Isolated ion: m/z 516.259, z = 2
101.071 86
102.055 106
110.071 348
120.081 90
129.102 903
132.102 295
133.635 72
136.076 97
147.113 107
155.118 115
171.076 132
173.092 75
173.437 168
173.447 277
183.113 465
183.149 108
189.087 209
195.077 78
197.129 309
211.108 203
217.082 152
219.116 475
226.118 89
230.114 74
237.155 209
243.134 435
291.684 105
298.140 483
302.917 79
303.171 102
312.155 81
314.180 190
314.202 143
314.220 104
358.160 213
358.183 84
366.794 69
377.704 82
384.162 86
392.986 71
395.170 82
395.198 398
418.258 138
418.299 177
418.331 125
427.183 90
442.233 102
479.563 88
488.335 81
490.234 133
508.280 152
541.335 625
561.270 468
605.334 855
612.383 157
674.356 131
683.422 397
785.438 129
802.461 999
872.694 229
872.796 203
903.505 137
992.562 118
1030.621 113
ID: (pyro)-QVDTPIM(ox)TK
Probability: 0.98
PTMs: cyclisation to pyroglutamate on the N-terminus and oxidation on M7
Elemental formula: C44H74N10O16S
Monoisotopic mass: 1030.5005 Da
Cleavages seen: 5 of 8
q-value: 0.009
Protein's organism: Homo sapiens
Neutral mass: 1030.503 Da
Order not shown by the fragments: Q1-V2, D3-T4, M7-T8
Annotated peaks:
147.113	y(1) +K
395.198	y(3) +M(ox)T
508.280	y(4) +I
605.334	y(5) +P
303.171	y(5) 2+
211.108	b(2) +(pyro)-QV
427.183	b(4) +DT
129.102	y(1)-H2O
541.335	y(5)-CH4SO
183.113	a(2)
298.140	a(3)
358.183	PIM(ox) internal
101.071	imm. Q

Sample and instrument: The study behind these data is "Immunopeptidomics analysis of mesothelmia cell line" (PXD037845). The sample was taken from Homo sapiens. Enzyme: none (no digestion step). Instrument | Orbitrap Fusion.